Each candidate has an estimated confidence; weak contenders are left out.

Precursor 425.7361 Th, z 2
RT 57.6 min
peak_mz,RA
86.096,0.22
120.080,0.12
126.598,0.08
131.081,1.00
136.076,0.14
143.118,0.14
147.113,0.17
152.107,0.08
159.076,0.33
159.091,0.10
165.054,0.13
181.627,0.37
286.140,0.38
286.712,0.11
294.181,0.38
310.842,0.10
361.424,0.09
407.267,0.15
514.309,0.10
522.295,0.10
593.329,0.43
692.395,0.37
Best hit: SAVADIFK, almost certain
Formula: C39H63N9O12
Calculated monoisotopic mass: 849.4596 Da
Mass error: -2.3 ppm
Matched intensity: 71%
Bond coverage: 6 of 7
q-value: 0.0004
Neutral mass: 849.458 Da
Order taken from the database: S1-A2
Annotation: y1 = 147.113 | y2 = 294.181 | y3 = 407.267 | y4 = 522.295 | y5 = 593.329 | y6 = 692.395 | b2 = 159.076 | a2 = 131.081 | int. VAD = 286.140 | imm(L/I) = 86.096 | imm(F) = 120.080

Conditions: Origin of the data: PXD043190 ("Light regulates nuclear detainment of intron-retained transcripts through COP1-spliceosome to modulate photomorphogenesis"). Origin (species): Arabidopsis thaliana. Conditions of this sample: genotype: DCS2 overexpression (YFP tag); treatment: immunoprecipitation bait DCS2 (YFP tag). Protease used: trypsin. Spectra were acquired by HCD fragmentation; the instrument was Orbitrap Fusion.